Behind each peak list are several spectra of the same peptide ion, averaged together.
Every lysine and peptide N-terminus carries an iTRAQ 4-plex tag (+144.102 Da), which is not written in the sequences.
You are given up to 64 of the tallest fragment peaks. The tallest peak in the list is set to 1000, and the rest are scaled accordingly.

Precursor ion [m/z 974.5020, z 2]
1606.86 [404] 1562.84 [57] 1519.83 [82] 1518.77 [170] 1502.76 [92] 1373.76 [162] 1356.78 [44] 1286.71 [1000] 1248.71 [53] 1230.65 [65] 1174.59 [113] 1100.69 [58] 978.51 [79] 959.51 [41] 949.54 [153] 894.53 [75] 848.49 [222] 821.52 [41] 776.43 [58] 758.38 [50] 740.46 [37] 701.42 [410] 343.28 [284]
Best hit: GIDRDFEPVLSMTPLN (confidence 90%)
PTMs: only the fixed ones
Molecular formula: C83[13C]3H138N21[15N]O27S
Intensity explained: 73%
Bonds covered: 6 of 15
Peaks accounted for: 343.28 (y3), 1100.69 (y10), 1518.77 (y13), 701.42 (b5), 848.49 (b6), 1286.71 (b10), 1373.76 (b11), 758.38 (y7-17), 1230.65 (y11-17), 959.51 (b7-18), 1356.78 (b11-17), 949.54 (a7), 1519.83 (y13 iso1)

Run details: Organism: Arabidopsis thaliana. The peptide ions were fragmented by CID. MS2 resolution: low (0.5 m/z tolerance).